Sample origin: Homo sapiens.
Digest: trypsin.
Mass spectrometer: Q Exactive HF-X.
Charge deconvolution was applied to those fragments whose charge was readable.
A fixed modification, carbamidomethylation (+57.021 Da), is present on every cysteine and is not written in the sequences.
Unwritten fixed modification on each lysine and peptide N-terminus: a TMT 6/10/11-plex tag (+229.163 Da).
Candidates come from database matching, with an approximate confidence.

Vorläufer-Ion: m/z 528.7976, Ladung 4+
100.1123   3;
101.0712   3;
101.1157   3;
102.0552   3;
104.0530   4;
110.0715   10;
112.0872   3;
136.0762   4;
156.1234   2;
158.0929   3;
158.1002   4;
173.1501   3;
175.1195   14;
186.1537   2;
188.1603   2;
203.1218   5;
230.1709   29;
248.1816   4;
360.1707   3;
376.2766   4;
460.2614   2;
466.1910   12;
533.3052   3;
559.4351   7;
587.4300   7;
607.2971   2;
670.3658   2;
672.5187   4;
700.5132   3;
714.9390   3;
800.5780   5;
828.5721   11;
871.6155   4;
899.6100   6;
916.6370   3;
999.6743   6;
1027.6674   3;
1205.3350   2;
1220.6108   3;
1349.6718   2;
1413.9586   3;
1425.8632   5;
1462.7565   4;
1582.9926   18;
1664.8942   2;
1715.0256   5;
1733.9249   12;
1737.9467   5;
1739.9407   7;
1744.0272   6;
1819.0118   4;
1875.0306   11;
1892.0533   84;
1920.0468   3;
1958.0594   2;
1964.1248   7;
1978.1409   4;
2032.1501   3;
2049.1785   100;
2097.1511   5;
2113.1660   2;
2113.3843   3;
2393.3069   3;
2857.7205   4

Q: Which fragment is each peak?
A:
imm Q	101.0712
imm M	104.0530
imm R-NH3	112.0872
y1-NH3	158.0929
y1	175.1195
tag ion	230.1709
y3	466.1910
a1	559.4351
b1	587.4300
a2	672.5187
b2	700.5132
a3	800.5780
b3	828.5721
a4	871.6155
b4	899.6100
a5	999.6743
b5	1027.6674
y8-CH4SO	1220.6108
b8-CH4SO	1582.9926
b10-H2O	1920.0468

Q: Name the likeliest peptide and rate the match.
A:
* KLQAQM(ox)KDCMR	98%

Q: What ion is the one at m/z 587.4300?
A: m/z 587.4300 is b1: the first residue (K), charge 1+.

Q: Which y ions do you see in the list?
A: y1 and y3.

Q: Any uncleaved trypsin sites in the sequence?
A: Missed sites: 2, after K1 and K7.